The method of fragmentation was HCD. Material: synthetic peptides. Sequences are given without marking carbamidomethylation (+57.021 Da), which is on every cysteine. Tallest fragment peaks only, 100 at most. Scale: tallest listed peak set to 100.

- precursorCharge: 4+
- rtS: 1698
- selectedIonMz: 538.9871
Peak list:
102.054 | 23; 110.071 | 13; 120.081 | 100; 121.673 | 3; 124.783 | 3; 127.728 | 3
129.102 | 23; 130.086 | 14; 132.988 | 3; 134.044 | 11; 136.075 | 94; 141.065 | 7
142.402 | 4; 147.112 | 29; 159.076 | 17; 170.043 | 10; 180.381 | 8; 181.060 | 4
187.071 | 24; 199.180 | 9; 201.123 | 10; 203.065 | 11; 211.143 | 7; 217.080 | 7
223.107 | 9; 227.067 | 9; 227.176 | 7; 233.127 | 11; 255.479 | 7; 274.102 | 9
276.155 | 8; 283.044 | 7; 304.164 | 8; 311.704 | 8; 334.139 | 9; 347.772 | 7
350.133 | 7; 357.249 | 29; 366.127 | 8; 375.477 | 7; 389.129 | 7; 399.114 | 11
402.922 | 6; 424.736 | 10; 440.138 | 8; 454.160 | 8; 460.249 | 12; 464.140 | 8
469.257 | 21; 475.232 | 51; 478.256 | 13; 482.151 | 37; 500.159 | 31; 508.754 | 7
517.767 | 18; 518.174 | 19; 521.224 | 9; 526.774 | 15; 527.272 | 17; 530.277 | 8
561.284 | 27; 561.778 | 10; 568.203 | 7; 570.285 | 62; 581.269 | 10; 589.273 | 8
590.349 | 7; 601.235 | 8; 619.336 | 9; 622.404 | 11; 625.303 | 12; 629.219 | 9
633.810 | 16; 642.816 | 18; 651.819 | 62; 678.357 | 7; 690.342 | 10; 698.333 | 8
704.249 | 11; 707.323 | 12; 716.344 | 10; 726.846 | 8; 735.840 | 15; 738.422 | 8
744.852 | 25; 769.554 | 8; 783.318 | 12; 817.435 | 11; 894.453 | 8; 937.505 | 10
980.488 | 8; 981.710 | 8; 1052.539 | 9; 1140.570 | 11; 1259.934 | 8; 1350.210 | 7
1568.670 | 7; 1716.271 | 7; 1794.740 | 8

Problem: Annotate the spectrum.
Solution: {"y1 +K": 147.112, "y3 +PL": 357.249, "y5 +HK": 622.404, "y5^2": 311.704, "y8 +AED": 937.505, "y8^2": 469.257, "y9 +D": 1052.539, "y9^2": 526.774, "y10^2 +S": 570.285, "y11^2 +Y": 651.819, "y12^2 +E": 716.344, "y13^2 +G": 744.852, "b5": 518.174, "y1-18": 129.102, "y1-17": 130.086, "y7-18^2": 424.736, "y8-18^2": 460.249, "y9-18^2": 517.767, "y10-18^2": 561.284, "y10-17^2": 561.778, "y11-18^2": 642.816, "y13-18^2": 735.840, "b2-18": 227.067, "b4-18": 399.114, "b5-18": 500.159, "b7-18": 704.249, "a1": 102.054, "a2": 217.080, "GT-18 internal": 141.065, "GT internal": 159.076, "GE internal": 187.071, "SD internal": 203.065, "PL internal": 211.143, "DGT internal": 274.102, "FGE internal": 334.139, "GEY internal": 350.133, "YSD internal": 366.127, "DDGT internal": 389.129, "H immonium": 110.071, "F immonium": 120.081, "Y immonium": 136.075, "y9^2 isotope": 527.272}

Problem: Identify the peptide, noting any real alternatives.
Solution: EDDGTFGEYSDAEDHKPLK
Conf.: high, 99%